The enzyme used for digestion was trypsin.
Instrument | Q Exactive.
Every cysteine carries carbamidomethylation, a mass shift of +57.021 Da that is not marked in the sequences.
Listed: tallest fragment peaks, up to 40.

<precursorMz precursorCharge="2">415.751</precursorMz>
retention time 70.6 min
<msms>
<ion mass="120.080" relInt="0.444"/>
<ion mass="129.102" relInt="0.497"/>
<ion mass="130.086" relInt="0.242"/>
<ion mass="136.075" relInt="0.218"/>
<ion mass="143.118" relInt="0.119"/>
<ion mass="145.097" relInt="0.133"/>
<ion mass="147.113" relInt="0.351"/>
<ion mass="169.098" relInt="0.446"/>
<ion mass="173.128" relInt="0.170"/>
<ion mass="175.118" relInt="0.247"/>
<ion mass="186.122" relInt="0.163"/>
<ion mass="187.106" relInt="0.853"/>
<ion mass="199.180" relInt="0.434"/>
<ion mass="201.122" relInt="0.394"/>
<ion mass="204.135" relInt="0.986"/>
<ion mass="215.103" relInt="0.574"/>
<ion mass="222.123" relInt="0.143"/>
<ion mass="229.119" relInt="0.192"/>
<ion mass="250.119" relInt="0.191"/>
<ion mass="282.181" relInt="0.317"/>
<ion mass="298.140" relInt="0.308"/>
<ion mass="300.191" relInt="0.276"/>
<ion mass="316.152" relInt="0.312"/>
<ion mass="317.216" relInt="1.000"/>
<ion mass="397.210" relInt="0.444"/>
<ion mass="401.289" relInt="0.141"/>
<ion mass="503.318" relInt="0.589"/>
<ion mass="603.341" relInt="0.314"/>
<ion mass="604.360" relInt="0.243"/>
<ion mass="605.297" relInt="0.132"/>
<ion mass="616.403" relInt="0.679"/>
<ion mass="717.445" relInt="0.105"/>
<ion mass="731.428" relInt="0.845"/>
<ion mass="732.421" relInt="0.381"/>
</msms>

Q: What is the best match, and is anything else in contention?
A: VDLSVLGK - 0.99

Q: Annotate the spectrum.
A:
129.102: y1-H2O
130.086: y1-NH3
147.113: y1
173.128: internal LS-CO
186.122: y2-H2O
187.106: a2
201.122: internal LS
204.135: y2
215.103: b2
229.119: internal DL
298.140: internal DLS-H2O
300.191: a3
316.152: internal DLS
317.216: y3
397.210: b4-H2O
503.318: y5
616.403: y6
731.428: y7

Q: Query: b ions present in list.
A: b2.

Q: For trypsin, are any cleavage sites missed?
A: No site was missed.

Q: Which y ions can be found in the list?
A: y1, y2, y3, y5, y6 and y7.

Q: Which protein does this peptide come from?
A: Phosphoglucomutase-1 (Pgm1, A0ABZ3NNE4), residues 165 to 172.